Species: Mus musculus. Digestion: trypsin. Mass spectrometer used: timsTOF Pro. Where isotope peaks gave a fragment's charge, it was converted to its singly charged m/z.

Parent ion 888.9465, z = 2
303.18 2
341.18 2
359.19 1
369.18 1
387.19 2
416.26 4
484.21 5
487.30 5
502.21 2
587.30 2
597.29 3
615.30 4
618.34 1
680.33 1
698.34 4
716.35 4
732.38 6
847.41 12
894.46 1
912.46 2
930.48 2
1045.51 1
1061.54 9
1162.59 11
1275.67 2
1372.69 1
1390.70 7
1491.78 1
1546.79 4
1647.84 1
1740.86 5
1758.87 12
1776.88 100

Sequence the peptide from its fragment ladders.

Precursor (2+) at m/z 888.9465: neutral mass 1775.878 Da.

y ions: C-terminus first, starting mass water plus a proton (19.018):
y2 303.18: +284.16 = a gap that may be Q + R (this step gives no order)
y3 416.26: +113.08 = L/I
y4 487.30: +71.04 = A
y5 618.34: +131.04 = M
y6 732.38: +114.04 = N
y7 847.41: +115.03 = D
y(n) 1061.54: +214.13 = a gap that may be L/I + T (this step gives no order)
y(n) 1162.59: +101.05 = T
y(n) 1275.67: +113.08 = L/I
y(n) 1390.70: +115.03 = D
y(n) 1546.79: +156.09 = a gap that may be R, or G + V (this step gives no order)
y(n) 1647.84: +101.05 = T
Delta mass, final y ion to intact peptide (MH+): 129.05 = E

b-ion series, N-terminus onward, starting at 1.007 (a proton):
b(n) 387.19: +386.18 = unidentified residues
b(n) 502.21: +115.02 = D
b(n) 615.30: +113.09 = L/I
b(n) 716.35: +101.05 = T
b(n) 930.48: +214.13 = a gap that may be L/I + T (this step gives no order)
b(n) 1045.51: +115.03 = D

Putting the steps together: ET<gap 156.09>DLT<gap 214.13>DNMAL<gap 284.16>. This is not a full sequence. I and L are not distinguished.

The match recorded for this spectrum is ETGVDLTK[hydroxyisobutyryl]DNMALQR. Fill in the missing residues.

156.09: GV, 156.090 by calculation
214.13: K[hydroxyisobutyryl], 214.132 by calculation
284.16: QR, 284.160 by calculation
The peptide's calculated mass is 1775.872 Da.

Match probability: 90%
Matched peaks: 303.18 = y2; 359.19 = a4; 369.18 = b4-H2O; 387.19 = b4; 416.26 = y3; 484.21 = b5-H2O; 487.30 = y4; 502.21 = b5; 587.30 = a6; 597.29 = b6-H2O; 615.30 = b6; 618.34 = y5; 698.34 = b7-H2O; 716.35 = b7; 732.38 = y6; 847.41 = y7; 912.46 = b8-H2O; 930.48 = b8; 1045.51 = b9; 1061.54 = y8; 1162.59 = y9; 1275.67 = y10; 1372.69 = y11-H2O; 1390.70 = y11; 1546.79 = y13; 1647.84 = y14; 1776.88 = precursor